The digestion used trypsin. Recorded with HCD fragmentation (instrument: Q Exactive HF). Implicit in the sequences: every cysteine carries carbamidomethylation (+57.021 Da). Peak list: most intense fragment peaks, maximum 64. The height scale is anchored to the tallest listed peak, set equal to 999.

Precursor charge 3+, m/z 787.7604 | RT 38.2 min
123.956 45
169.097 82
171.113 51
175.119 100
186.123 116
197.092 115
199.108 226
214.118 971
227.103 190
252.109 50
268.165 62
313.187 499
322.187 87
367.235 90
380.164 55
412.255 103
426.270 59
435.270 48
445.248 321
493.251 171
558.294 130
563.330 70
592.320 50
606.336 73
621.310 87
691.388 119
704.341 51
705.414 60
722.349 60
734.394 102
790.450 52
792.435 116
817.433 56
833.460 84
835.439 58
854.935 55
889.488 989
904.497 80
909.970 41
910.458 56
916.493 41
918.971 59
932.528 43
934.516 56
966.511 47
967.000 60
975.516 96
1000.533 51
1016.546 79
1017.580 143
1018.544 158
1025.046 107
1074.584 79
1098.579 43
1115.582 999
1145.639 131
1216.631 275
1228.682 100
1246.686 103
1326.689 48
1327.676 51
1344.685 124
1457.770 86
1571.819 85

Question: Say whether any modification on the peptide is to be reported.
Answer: No, nothing to report.

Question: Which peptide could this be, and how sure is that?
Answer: VNVVLGAHNLQTPEPTQQIFR
Confidence: almost certain
Other candidates: none

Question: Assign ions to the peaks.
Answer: 171.11 (LG internal), 175.12 (y1), 186.12 (a2), 197.09 (b2-NH3), 199.11 (TP internal), 214.12 (b2), 227.10 (PE internal), 252.11 (HN internal), 313.19 (b3), 322.19 (y2), 380.16 (GAHN internal), 412.26 (b4), 426.27 (NVVL internal), 435.27 (y3), 445.25 (y7++), 493.25 (HNLQ internal), 558.29 (y9++), 563.33 (y4), 691.39 (y5), 790.45 (b8), 792.44 (y6), 854.94 (y14++), 889.49 (y7), 904.50 (b9), 909.97 (y16-H2O++), 910.46 (y16-NH3++), 918.97 (y16++), 966.51 (y17-H2O++), 967.00 (y17-NH3++), 975.52 (y17++), 1017.58 (b10), 1025.05 (y18++), 1074.58 (y19++), 1115.58 (y9), 1145.64 (b11), 1216.63 (y10), 1228.68 (b12-H2O), 1246.69 (b12), 1326.69 (y11-H2O), 1344.69 (y11), 1457.77 (y12), 1571.82 (y13)